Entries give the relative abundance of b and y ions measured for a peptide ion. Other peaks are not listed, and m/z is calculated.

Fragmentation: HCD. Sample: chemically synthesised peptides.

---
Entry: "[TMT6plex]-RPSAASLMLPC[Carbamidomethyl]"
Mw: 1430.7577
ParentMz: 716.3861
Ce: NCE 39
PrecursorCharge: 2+
peak_mz: [179.048, 276.101, 356.719, 386.271, 389.185, 400.235, 456.777, 522.297, 578.839, 799.462, 912.546, 1043.587, 1156.671]
y: [29, 100, 1, 6, 5, 9, 37, 36, 10, 6, 15, 24, 12]
ion: ["y1", "y2", "b5++", "b1", "y3", "b6++", "b7++", "b8++", "b9++", "b6", "b7", "b8", "b9"]

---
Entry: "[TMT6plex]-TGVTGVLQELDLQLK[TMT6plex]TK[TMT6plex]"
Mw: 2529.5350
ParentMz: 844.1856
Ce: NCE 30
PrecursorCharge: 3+
peak_mz: [331.218, 376.276, 388.239, 417.794, 474.336, 477.323, 487.308, 538.366, 588.355, 594.908, 645.377, 652.421, 708.963, 744.445, 773.484, 834.581, 837.514, 857.529, 894.056, 943.590, 947.665, 972.101, 985.588, 1022.625, 1027.617, 1075.724, 1078.141, 1100.669, 1114.631, 1227.715, 1303.835, 1342.742, 1455.826, 1545.962, 1583.884, 1674.020]
y: [10, 14, 5, 8, 11, 21, 18, 12, 10, 100, 7, 9, 17, 27, 7, 15, 8, 15, 13, 2, 14, 9, 7, 16, 18, 10, 8, 10, 10, 3, 6, 27, 3, 2, 2, 1]
ion: ["b1", "y1", "b2", "y3++", "y4++", "y2", "b3", "y5++", "b4", "y6++", "b5", "y7++", "y8++", "b6", "y9++", "y3", "y10++", "b7", "y11++", "y12++", "y4", "y13++", "b8", "y14++", "b15++", "y5", "b16++", "y16++", "b9", "b10", "y7", "b11", "b12", "y9", "b13", "y10"]

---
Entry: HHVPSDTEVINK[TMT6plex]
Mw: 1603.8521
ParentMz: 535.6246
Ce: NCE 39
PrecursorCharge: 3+
peak_mz: [236.127, 275.125, 279.643, 302.205, 337.156, 374.194, 376.276, 387.680, 452.201, 490.319, 558.278, 603.403, 673.305, 702.471, 774.353, 831.514, 903.396, 1002.464]
y: [1, 32, 1, 2, 5, 44, 33, 7, 7, 100, 2, 48, 8, 9, 6, 1, 24, 7]
ion: ["b4++", "b2", "b5++", "y3++", "b6++", "b3", "y1", "b7++", "b8++", "y2", "b5", "y3", "b6", "y4", "b7", "y5", "b8", "b9"]